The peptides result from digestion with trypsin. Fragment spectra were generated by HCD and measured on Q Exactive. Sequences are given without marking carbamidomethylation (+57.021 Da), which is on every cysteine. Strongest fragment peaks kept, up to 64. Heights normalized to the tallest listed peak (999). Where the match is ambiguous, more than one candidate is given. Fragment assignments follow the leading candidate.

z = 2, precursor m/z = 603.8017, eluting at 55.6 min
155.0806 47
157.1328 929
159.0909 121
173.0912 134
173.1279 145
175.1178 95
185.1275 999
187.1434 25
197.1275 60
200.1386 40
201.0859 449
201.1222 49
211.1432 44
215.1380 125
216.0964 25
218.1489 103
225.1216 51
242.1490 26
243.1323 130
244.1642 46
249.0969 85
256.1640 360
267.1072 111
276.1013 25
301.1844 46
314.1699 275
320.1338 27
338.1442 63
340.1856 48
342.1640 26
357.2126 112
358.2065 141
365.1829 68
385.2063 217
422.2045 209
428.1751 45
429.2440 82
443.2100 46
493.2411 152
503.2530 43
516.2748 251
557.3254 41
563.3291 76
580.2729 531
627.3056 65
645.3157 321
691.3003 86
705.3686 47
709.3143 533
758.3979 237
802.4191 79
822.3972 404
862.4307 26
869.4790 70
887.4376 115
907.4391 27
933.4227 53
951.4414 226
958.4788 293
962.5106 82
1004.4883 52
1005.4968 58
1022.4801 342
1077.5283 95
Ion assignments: {"157.1328": "a2", "173.0912": "int. AE-CO", "185.1275": "b2", "200.1386": "y2-H2O", "201.0859": "int. AE", "201.1222": "y2-NH3", "215.1380": "int. EL-CO", "216.0964": "int. GTG", "218.1489": "y2", "225.1216": "int. EL-H2O", "243.1323": "int. EL", "256.1640": "b3", "276.1013": "int. GM(+15.99)A", "301.1844": "y3-CH4SO", "314.1699": "int. LAE", "357.2126": "a4", "358.2065": "y4-CH4SO", "365.1829": "y3", "385.2063": "b4", "422.2045": "y4", "443.2100": "int. AELE", "516.2748": "y6-CH4SO", "580.2729": "y6", "645.3157": "y7-CH4SO", "691.3003": "y7-H2O", "709.3143": "y7", "758.3979": "y8-CH4SO", "822.3972": "y8", "887.4376": "y9-CH4SO", "933.4227": "y9-H2O", "951.4414": "y9", "958.4788": "y10-CH4SO", "1022.4801": "y10"}
Match: ALAELEGTGM(+15.99)AK (90%)
Calculated monoisotopic mass: 1205.5962 Da
Share of listed intensity explained: 80%
Cleavages seen: 8 of 11
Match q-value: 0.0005
Measured neutral mass: 1205.589 Da
Residues whose order the peaks leave open: A1-L2, G7-T8, A11-K12